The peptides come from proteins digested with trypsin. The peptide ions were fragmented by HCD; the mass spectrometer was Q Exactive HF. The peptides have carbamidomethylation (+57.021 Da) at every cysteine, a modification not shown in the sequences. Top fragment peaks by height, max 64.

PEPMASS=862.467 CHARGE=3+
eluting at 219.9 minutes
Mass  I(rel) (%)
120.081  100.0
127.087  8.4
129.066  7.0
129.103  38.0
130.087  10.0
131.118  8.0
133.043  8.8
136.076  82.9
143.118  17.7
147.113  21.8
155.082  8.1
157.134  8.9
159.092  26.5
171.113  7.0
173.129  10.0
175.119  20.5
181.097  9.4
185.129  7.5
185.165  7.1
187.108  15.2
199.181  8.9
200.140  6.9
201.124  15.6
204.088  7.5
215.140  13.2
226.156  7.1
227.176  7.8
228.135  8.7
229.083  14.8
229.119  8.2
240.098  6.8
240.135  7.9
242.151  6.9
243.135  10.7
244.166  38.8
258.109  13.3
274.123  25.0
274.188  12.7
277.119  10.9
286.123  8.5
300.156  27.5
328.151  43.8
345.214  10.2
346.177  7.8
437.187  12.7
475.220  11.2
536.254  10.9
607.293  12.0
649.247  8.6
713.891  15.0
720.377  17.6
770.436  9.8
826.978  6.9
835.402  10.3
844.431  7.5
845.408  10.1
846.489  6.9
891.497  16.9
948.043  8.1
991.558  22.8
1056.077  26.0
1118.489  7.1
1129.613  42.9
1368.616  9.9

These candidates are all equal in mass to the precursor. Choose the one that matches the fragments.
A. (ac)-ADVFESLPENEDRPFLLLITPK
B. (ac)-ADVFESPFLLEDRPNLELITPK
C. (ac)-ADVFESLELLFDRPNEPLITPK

C; (ac)-ADVFESLELLFDRPNEPLITPK. The b and y ions that match come to 11 for A, 10 for B and 14 for C.

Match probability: 99%
Marked peaks: 147.11: y1, 244.17: y2, 345.21: y3, 713.89: y12²⁺, 770.44: y13²⁺, 826.98: y14²⁺, 891.50: y15²⁺, 948.04: y16²⁺, 991.56: y17²⁺, 1056.08: y18²⁺, 1129.61: y19²⁺, 229.08: b2, 328.15: b3, 475.22: b4, 129.10: y1-H2O, 130.09: y1-NH3, 226.16: y2-H2O, 300.16: a3, 173.13: internal-SL-CO, 199.18: internal-LL-CO, 201.12: internal-SL, 215.14: internal-IT, 227.18: internal-LL, 243.14: internal-LE, 277.12: internal-FE, 120.08: F immonium